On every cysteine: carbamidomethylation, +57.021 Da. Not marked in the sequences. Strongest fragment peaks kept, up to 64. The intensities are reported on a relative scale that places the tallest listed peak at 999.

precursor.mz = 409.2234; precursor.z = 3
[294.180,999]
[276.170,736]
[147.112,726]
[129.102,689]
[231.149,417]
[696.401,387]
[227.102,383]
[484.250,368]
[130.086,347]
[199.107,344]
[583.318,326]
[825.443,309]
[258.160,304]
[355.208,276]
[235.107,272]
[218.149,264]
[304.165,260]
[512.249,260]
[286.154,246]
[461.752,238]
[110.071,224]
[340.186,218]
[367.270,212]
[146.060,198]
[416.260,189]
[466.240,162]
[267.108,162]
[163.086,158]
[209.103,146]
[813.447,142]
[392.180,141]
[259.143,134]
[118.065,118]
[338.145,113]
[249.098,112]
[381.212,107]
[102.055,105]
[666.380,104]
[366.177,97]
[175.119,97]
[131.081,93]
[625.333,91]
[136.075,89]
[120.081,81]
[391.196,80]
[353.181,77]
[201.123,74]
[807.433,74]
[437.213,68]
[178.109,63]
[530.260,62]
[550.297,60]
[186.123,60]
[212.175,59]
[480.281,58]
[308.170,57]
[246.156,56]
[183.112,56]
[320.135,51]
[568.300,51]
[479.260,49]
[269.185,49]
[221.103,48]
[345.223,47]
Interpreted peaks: 102.055 Imm-E; 110.071 Imm-H; 129.102 y1-H2O; 130.086 y1-NH3; 147.112 y1; 163.086 a1; 178.109 y3(2+); 199.107 internal-PE-CO; 201.123 y2-NH3; 209.103 internal-HA; 218.149 y2; 227.102 internal-PE; 249.098 internal-EH-H2O; 267.108 internal-EH; 276.170 a2; 286.154 b2-H2O; 304.165 b2; 308.170 y8(3+); 320.135 internal-EHA-H2O; 338.145 internal-EHA; 340.186 internal-LPE; 355.208 y3; 366.177 internal-VEH; 437.213 internal-VEHA; 461.752 y8(2+); 466.240 y4-H2O; 479.260 internal-LVEH; 484.250 y4; 512.249 b4-H2O; 530.260 b4; 568.300 internal-PELVE; 583.318 y5; 625.333 b5-H2O; 696.401 y6; 807.433 y7-H2O; 825.443 y7
Proposed sequence: W[+3.9949]LPELVEHAK
Match probability: 90%
Runners-up: n/a
Explained intensity: 66%
Protein: Methylmalonate-semialdehyde/malonate-semialdehyde dehydrogenase [acylating], mitochondrial (ALDH6A1, Q02252)
Residues: 332-341
Taxon: Homo sapiens
Precursor neutral mass: 1224.648 Da
Residues whose order the peaks leave open: W1-L2

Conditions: The analysed material came from Homo sapiens. Sample conditions: material: right atrium biopsy; clinical group: mitral valve regurgitation; fraction: 11. Digestion: trypsin. Setup: Q Exactive, HCD.